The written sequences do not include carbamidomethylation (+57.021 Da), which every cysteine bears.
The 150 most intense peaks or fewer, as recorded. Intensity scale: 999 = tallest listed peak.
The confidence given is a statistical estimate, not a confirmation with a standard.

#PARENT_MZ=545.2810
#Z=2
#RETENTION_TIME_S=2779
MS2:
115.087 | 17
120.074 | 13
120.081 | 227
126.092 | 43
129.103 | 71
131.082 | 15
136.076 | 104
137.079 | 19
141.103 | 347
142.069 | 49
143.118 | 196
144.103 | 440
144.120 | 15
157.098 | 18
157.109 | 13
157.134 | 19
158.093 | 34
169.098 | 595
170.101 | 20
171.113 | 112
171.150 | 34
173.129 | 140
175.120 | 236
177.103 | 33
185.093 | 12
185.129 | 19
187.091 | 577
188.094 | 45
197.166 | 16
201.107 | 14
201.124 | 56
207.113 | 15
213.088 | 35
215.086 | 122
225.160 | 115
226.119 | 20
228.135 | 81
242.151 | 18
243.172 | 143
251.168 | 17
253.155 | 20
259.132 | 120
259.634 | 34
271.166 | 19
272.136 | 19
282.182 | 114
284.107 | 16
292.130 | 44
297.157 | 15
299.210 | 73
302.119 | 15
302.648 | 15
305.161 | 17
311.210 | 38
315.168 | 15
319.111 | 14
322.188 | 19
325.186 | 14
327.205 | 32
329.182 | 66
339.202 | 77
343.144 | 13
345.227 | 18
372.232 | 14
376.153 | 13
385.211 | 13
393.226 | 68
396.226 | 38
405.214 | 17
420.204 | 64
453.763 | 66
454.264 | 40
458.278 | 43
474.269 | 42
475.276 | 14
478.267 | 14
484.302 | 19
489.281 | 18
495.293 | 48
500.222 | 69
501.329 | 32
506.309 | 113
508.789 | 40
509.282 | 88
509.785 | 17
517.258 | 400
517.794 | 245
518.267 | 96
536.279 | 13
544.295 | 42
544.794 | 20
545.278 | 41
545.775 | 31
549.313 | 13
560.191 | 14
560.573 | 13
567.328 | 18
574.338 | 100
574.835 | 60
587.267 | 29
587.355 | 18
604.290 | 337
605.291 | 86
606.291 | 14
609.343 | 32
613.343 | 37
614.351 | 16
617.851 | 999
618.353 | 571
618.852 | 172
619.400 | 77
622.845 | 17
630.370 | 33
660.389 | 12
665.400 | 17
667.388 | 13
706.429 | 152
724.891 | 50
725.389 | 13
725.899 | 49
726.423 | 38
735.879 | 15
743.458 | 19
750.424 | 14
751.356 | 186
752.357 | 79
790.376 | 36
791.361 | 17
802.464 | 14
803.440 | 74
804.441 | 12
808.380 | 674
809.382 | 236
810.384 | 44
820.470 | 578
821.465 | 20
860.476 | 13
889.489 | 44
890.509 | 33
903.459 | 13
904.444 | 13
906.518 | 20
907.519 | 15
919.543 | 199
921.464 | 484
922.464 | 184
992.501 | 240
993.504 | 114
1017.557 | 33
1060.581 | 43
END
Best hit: PALGFSPMNR
Confidence: secure, 99%
Error: +3.4 ppm; Intensity explained: 39%; Protein match: Aminoacylase-1 (ACY1, Q03154); Protein positions: 358-367; Precursor neutral mass: 1088.547 Da; Stretches of unproven order: M8-N9
Annotation: {"175.120": "y1", "420.204": "y3", "517.258": "y4", "604.290": "y5", "302.648": "y5++", "751.356": "y6", "808.380": "y7", "921.464": "y8", "992.501": "y9", "169.098": "b2", "282.182": "b3", "339.202": "b4", "157.109": "y1-H2O", "158.093": "y1-NH3", "272.136": "y2-NH3", "587.267": "y5-NH3", "790.376": "y7-H2O", "791.361": "y7-NH3", "903.459": "y8-H2O", "904.444": "y8-NH3", "141.103": "a2", "311.210": "a4", "536.279": "parent-H2O++", "545.278": "parent++", "242.151": "int. ALG", "292.130": "int. GFS", "343.144": "int. PMN", "405.214": "int. LGFS", "120.081": "F immonium", "170.101": "b2 isotope", "545.775": "parent++ isotope", "605.291": "y5 isotope", "606.291": "y5 2nd isotope", "752.357": "y6 isotope", "809.382": "y7 isotope", "810.384": "y7 2nd isotope", "922.464": "y8 isotope", "993.504": "y9 isotope"}

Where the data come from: Sampled organism(s): Homo sapiens. The data were collected using HCD fragmentation.